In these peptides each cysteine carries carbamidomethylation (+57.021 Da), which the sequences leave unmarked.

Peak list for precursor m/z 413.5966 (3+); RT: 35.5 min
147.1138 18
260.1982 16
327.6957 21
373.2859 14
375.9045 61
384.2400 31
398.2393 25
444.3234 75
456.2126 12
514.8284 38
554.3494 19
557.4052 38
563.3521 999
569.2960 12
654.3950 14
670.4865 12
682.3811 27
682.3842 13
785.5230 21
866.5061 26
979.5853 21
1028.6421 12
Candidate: IPDKDILALIK - high, 99%
Modified residues: none
Mass error: +2.7 ppm
Matched intensity: 95%
Bond coverage: 9 of 10
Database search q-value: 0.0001
Measured neutral mass: 1237.768 Da
Stretches of unproven order: D3-K4
Fragment annotation:
147.1138  y1
260.1982  y2
373.2859  y3
375.9045  y10^3
398.2393  b7^2
444.3234  y4
456.2126  internal PDKD
514.8284  y9^2
554.3494  y10-18^2
557.4052  y5
563.3521  y10^2
569.2960  b5
670.4865  y6
682.3811  b6
785.5230  y7
866.5061  b8
979.5853  b9
1028.6421  y9

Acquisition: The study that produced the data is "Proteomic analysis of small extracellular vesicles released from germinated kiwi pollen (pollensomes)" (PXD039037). The biological material was derived from Actinidia chinensis. Recorded for this sample: material: extracellular vesicles from pollen; treatment: germinated pollen; medium: germination medium (10% sucrose, boric acid, calcium nitrate). Peptides were generated by digestion with trypsin. Mass spectrometer: TripleTOF 6600.